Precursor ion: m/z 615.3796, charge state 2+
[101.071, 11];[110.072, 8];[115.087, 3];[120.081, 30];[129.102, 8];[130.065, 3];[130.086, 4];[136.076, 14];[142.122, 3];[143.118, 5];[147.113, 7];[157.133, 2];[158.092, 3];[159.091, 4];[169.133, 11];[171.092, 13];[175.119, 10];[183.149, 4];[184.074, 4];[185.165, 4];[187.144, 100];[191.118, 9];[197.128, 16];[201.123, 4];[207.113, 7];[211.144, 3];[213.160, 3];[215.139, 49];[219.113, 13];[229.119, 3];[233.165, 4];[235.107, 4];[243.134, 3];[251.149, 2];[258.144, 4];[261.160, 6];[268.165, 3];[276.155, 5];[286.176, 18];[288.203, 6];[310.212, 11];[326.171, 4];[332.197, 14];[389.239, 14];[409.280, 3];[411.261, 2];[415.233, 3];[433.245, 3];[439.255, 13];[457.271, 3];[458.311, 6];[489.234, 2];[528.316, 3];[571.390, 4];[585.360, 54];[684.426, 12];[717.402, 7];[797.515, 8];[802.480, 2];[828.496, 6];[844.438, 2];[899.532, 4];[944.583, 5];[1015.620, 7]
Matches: {"TLAFLVPVLEK": "high, 99%"}
Calculated mass: 1228.7431 Da
Error: +1.2 ppm
Bond coverage: 8 of 10
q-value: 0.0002
Taxon: Neurospora crassa
Annotated peaks:
[101.071, 11] = none;[110.072, 8] = none;[115.087, 3] = none;[120.081, 30] = imm F;[129.102, 8] = y1-18;[130.065, 3] = none;[130.086, 4] = y1-17;[136.076, 14] = none;[142.122, 3] = none;[143.118, 5] = none;[147.113, 7] = y1;[157.133, 2] = none;[158.092, 3] = none;[159.091, 4] = none;[169.133, 11] = none;[171.092, 13] = none;[175.119, 10] = none;[183.149, 4] = none;[184.074, 4] = none;[185.165, 4] = LV-28 internal;[187.144, 100] = a2;[191.118, 9] = AF-28 internal;[197.128, 16] = b2-18;[201.123, 4] = none;[207.113, 7] = none;[211.144, 3] = none;[213.160, 3] = LV internal;[215.139, 49] = b2;[219.113, 13] = AF internal;[229.119, 3] = none;[233.165, 4] = FL-28 internal;[235.107, 4] = none;[243.134, 3] = LE internal;[251.149, 2] = none;[258.144, 4] = y2-18;[261.160, 6] = FL internal;[268.165, 3] = b3-18;[276.155, 5] = y2;[286.176, 18] = b3;[288.203, 6] = none;[310.212, 11] = LVP internal;[326.171, 4] = none;[332.197, 14] = LAF internal;[389.239, 14] = y3;[409.280, 3] = LVPV internal;[411.261, 2] = none;[415.233, 3] = b4-18;[433.245, 3] = b4;[439.255, 13] = PVLE internal;[457.271, 3] = none;[458.311, 6] = none;[489.234, 2] = none;[528.316, 3] = b5-18;[571.390, 4] = none;[585.360, 54] = y5;[684.426, 12] = y6;[717.402, 7] = none;[797.515, 8] = y7;[802.480, 2] = none;[828.496, 6] = none;[844.438, 2] = none;[899.532, 4] = none;[944.583, 5] = y8;[1015.620, 7] = y9

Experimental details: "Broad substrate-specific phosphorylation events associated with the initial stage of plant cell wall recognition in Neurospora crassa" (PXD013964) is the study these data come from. Sample source (organism): Neurospora crassa. Sample details: strain: FGSC 2489; genotype: wild type; medium: Vogel's salts, pre-grown on 2% sucrose; treatment: glucomannodextrins; dose: 2 mM; time: 2 minute. Proteins were digested with trypsin. Note that the instrument was Q Exactive.